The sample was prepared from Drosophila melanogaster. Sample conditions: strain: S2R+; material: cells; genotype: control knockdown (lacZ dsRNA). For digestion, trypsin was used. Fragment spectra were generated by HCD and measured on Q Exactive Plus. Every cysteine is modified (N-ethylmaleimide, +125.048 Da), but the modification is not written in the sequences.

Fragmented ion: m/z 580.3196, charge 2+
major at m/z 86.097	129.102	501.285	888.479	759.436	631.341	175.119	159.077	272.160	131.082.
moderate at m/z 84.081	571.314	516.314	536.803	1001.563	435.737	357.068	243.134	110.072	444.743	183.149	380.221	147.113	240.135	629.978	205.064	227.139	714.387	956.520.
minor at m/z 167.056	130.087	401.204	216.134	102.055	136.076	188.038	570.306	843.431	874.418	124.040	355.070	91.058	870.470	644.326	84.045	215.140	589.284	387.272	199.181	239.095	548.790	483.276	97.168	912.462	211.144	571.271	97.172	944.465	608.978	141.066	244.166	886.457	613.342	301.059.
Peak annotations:
y1: 175.12
y3: 387.27
y4: 516.31
y5: 631.34
y6: 759.44
y6^2: 380.22
y7: 888.48
y7^2: 444.74
y8: 1001.56
y8^2: 501.29
y9^2: 536.80
b2: 159.08
b3: 272.16
b4: 401.20
b6: 644.33
b8: 886.46
y7-H2O: 870.47
y7-H2O^2: 435.74
b2-H2O: 141.07
a2: 131.08
a3: 244.17
precursor-H2O^2: 571.31
LE-CO internal: 215.14
LE internal: 243.13
immonium E-H2O: 84.05
immonium K-NH3: 84.08
immonium L/I: 86.10
immonium E: 102.06
Peptide matches:
#1 SALEKDELVR (prob. 0.99)
Modifications: none
Calculated monoisotopic mass: 1158.6245 Da
Cleavages seen: 9 of 9
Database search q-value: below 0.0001